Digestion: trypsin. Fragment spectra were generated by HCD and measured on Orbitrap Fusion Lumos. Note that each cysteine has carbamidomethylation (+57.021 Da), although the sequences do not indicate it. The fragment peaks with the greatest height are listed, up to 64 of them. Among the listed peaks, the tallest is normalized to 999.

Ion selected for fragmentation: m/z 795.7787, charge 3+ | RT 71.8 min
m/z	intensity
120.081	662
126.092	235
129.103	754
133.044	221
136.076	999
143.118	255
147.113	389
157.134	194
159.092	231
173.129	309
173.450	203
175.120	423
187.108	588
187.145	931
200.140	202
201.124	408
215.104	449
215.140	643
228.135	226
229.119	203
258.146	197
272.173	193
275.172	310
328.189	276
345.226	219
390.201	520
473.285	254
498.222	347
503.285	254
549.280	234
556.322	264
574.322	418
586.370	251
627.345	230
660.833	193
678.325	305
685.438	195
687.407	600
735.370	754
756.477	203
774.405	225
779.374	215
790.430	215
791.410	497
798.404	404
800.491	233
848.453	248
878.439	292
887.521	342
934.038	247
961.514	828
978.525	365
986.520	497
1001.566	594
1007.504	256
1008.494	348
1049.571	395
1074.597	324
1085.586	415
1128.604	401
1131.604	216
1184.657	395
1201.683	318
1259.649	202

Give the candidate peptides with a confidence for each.
- TITIAKENDVVSLNSILAIDQK (0.99)

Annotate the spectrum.
129.103: y1-H2O
147.113: y1
187.145: a2
215.140: b2
258.146: y2-NH3
275.172: y2
390.201: y3
503.285: y4
574.322: y5
627.345: b12-H2O^2
687.407: y6
800.491: y7
887.521: y8
986.520: b9
1001.566: y9
1085.586: b10
1184.657: b11
1201.683: y11

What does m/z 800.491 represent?
m/z 800.491 represents y7, namely the last 7 residues (ILAIDQK), charge 1+.

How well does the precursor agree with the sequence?
The m/z should be 795.7794 in theory, so the error is -0.8 ppm.

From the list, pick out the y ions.
y1, y2, y3, y4, y5, y6, y7, y8, y9 and y11.

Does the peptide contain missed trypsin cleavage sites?
It contains 1, located after K6.